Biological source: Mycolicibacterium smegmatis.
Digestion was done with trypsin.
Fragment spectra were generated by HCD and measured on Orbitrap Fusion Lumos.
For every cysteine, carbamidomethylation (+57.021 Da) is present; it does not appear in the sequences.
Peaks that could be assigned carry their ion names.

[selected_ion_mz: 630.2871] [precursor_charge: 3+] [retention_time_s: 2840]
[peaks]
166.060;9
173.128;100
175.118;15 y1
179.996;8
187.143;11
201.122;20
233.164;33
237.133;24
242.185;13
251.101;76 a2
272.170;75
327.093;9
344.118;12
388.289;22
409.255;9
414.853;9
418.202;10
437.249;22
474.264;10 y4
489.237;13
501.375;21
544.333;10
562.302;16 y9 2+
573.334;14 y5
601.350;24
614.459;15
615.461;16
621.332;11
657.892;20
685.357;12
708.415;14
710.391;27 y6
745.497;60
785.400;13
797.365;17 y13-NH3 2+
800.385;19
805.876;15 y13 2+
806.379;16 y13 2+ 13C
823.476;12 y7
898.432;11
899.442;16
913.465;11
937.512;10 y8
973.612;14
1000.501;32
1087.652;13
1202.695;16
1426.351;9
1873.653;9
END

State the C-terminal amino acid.
Arginine, R.

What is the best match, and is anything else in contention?
DYDDEQWNLHVDALR
Estimated probability: 99%
Another precursor seems to contribute: SIVHPSYNSNTLNNDIMLIKLK, 4+, precursor 629.34. Ions: b2 201.122, y3 388.289, b4 437.249, y4 501.375, y5 614.459, b6 621.332, y6 745.497, b8 898.432, y8 973.612, y9 1087.652